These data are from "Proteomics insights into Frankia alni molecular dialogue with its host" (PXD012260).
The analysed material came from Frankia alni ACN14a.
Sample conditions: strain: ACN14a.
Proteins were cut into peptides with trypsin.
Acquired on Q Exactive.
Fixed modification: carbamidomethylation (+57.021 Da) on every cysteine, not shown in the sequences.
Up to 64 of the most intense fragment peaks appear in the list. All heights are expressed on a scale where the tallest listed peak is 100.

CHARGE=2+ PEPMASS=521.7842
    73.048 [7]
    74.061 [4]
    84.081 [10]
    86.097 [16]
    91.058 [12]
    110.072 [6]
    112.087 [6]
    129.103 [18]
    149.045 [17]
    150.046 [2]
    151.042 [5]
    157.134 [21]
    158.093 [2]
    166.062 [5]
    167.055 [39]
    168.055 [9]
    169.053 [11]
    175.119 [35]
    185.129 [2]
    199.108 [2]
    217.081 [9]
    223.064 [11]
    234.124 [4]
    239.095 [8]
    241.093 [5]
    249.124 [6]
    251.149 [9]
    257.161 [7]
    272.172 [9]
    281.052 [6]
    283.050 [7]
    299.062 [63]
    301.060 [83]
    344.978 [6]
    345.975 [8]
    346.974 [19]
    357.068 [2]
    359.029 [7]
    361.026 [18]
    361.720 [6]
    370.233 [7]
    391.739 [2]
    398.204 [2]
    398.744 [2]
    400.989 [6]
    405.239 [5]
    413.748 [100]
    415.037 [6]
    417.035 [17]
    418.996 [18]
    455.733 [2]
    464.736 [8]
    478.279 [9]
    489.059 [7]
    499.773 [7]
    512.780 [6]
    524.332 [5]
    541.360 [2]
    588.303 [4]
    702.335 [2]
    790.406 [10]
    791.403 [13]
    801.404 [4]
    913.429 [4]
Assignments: 175.12: y1 +R, 541.36: y4 +PLR, 370.23: y6(2+) +PT, 413.75: y7(2+) +S, 217.08: b2 +TD, 158.09: y1-NH3, 524.33: y4-NH3, 361.72: y6-NH3(2+), 405.24: y7-NH3(2+), 74.06: a1, 512.78: precursor-H2O(2+), 86.10: immonium L/I, 112.09: immonium R-NH3
Likeliest peptide: TDSPTPLRR
Est. probability: 85%
Lower-ranked matches: none of these 15%
Modifications: none
Formula: C43H75N15O15
Monoisotopic mass: 1041.5567 Da
Bond coverage: 4 of 8
Source protein: Halogenase (FRAAL0926, Q0RS73)
Residues: 519-527
Protein's organism: Frankia alni
Order not fixed by the main ion series: T1-D2, P4-T5, P6-R8